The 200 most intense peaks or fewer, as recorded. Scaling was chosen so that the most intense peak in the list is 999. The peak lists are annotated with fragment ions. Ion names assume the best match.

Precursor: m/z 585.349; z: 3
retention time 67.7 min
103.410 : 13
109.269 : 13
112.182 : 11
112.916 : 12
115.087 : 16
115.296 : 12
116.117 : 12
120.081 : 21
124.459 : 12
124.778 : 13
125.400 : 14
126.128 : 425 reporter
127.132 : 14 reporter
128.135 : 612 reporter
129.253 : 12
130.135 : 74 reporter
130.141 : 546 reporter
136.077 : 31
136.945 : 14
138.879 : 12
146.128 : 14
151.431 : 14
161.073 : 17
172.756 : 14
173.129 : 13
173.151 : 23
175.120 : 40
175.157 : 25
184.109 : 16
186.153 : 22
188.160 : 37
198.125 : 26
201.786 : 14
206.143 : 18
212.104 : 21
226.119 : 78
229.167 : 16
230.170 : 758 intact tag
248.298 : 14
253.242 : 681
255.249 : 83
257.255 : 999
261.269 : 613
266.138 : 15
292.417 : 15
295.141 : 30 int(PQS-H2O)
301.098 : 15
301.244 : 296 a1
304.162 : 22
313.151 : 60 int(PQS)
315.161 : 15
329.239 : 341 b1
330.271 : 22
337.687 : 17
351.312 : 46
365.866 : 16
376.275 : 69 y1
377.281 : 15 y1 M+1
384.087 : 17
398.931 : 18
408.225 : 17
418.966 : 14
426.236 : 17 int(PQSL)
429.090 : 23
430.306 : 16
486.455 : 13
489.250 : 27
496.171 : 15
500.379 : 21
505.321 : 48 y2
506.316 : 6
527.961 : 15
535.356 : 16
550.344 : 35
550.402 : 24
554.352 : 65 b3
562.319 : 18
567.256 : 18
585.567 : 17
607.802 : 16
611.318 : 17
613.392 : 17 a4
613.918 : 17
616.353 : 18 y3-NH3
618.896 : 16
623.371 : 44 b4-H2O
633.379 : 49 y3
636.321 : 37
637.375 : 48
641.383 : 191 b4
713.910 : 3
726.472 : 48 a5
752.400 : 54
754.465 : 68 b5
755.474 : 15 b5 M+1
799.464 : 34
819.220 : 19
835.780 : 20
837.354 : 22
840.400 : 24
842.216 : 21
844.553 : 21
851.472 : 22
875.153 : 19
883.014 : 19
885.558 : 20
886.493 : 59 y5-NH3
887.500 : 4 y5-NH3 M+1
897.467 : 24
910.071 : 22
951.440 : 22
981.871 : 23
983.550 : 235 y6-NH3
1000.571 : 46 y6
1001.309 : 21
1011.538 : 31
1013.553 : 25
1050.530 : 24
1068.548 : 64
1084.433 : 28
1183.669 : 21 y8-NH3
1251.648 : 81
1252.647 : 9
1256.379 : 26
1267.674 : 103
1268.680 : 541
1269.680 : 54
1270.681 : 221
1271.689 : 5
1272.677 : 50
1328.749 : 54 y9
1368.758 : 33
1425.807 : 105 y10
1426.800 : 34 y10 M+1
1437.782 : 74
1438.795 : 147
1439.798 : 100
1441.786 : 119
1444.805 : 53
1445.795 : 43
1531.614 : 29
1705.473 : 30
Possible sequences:
#1 (+229.16)-VPQSLPNRQEK(+229.16) 0.99
Theoretical neutral mass: 1753.0252 Da; Share of listed intensity explained: 42%; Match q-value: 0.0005; Observed mass: 1753.025 Da; Order not shown by the fragments: P6-R8

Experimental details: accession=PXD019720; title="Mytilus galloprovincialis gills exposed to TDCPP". Sample: Mytilus galloprovincialis. Experimental condition: run type: fraction series; material: gills; mixed conditions: control, solvent control (acetone) and TDCPP 10 µg/L at 7 and 28 days; extract: high pH reversed-phase peptide fraction; fraction: fraction 6. The peptides come from proteins digested with trypsin. What were the spectra measured on? LTQ Orbitrap Elite.